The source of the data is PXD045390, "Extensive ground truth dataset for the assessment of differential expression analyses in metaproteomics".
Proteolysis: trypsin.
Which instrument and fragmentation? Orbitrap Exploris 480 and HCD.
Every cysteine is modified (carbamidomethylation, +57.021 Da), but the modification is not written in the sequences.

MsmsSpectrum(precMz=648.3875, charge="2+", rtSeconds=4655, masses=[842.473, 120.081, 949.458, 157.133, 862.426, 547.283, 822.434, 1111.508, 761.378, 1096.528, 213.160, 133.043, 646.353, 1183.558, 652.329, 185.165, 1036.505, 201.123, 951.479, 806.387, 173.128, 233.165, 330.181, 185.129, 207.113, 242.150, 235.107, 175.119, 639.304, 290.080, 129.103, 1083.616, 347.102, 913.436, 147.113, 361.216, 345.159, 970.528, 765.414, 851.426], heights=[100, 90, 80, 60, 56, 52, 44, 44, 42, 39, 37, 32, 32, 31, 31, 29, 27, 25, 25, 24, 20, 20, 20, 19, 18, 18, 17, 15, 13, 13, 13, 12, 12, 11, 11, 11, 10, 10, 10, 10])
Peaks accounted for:
175.119 y1 +R
842.473 y8
970.528 y9 +Q
1083.616 y10 +L
213.160 b2 +VI
185.165 a2
Potential peptides:
#1 VILQPGSEVVVR [fairly confident, 90%]
Modifications: none
Chemical formula: C58H102N16O17
Calculated mass: 1294.7609 Da
Matched intensity: 17%
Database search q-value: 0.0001
Observed mass: 1294.760 Da
Likely co-fragmented peptide: LSFSTDVGESVR, 2+, precursor 648.83. Ions: b2 201.123, y3 361.216, y5 547.283, y6 646.353, y7 761.378, y8 862.426, y9 949.458, y10 1096.528, y11 1183.558